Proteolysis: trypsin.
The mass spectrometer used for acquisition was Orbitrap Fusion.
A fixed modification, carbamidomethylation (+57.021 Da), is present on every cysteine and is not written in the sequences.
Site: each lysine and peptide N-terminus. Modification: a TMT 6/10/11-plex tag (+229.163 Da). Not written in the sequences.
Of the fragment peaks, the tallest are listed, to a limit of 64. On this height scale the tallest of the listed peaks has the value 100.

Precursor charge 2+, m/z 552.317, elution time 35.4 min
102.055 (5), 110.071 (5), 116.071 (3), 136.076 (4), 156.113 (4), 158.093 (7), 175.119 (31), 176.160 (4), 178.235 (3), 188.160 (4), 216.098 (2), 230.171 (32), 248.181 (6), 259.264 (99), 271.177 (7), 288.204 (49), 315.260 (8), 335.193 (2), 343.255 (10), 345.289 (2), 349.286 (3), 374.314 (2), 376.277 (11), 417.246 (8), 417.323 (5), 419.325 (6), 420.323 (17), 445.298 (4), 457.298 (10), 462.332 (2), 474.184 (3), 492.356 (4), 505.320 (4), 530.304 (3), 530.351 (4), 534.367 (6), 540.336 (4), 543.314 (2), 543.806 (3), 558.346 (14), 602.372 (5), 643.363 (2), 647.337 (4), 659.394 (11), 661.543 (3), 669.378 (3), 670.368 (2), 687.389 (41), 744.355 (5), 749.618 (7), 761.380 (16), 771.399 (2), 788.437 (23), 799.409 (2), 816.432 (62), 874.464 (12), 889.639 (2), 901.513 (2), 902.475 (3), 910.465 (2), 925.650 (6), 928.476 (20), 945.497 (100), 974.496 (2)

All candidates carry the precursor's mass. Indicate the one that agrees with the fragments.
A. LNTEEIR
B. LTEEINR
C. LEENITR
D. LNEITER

A = LNTEEIR.

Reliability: 99%
Ion assignments:
mz,ion
175.12,y1
288.20,y2
417.25,y3
647.34,y5
761.38,y6
343.26,b1
457.30,b2
558.35,b3
687.39,b4
816.43,b5
158.09,y1-NH3
271.18,y2-NH3
744.36,y6-NH3
540.34,b3-H2O
669.38,b4-H2O
670.37,b4-NH3
799.41,b5-NH3
315.26,a1
530.35,a3
659.39,a4
788.44,a5
543.31,precursor-H2O(2+)
543.81,precursor-NH3(2+)
474.18,int. NTEE
102.06,immonium E
230.17,whole tag